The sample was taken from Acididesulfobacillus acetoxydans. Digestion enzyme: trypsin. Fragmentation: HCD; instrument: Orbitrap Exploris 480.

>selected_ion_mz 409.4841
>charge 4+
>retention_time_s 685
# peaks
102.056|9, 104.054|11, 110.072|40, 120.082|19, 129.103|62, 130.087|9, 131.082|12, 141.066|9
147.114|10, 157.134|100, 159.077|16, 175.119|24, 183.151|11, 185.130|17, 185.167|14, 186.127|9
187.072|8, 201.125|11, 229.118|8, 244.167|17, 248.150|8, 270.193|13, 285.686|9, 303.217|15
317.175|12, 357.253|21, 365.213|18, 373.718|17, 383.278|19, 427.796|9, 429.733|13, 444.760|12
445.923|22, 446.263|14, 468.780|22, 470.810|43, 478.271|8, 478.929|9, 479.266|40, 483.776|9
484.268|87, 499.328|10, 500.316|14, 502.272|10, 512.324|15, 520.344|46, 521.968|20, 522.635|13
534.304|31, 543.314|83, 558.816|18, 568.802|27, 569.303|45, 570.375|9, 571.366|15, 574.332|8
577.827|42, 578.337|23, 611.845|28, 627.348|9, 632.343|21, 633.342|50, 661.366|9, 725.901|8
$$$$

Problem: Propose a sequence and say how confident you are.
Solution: AIDLHKVEAQQARR
Posterior probability: 99%

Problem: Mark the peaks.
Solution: y(1) 175.119; y(6) 2+ 365.213; y(7) 2+ 429.733; y(8) 2+ 479.266; y(9) 2+ 543.314; y(10) 2+ 611.845; y(11) 3+ 445.923; y(12) 2+ 725.901; y(12) 3+ 484.268; y(13) 3+ 521.968; b(2) 185.130; y(9)-H2O 2+ 534.304; b(6)-NH3 661.366; a(2) 157.134; Imm-E 102.056; Imm-H 110.072

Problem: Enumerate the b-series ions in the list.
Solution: b2.

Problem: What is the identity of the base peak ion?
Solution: Assignment for m/z 157.134: a(2), i.e. the first 2 residues (AI), charge 1+, minus CO.

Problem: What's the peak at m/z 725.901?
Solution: What appears at m/z 725.901 is y(12) 2+, namely the last 12 residues (DLHKVEAQQARR), charge 2+.

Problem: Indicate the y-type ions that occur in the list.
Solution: y1, y6, y7, y8, y9, y10, y11, y12 and y13.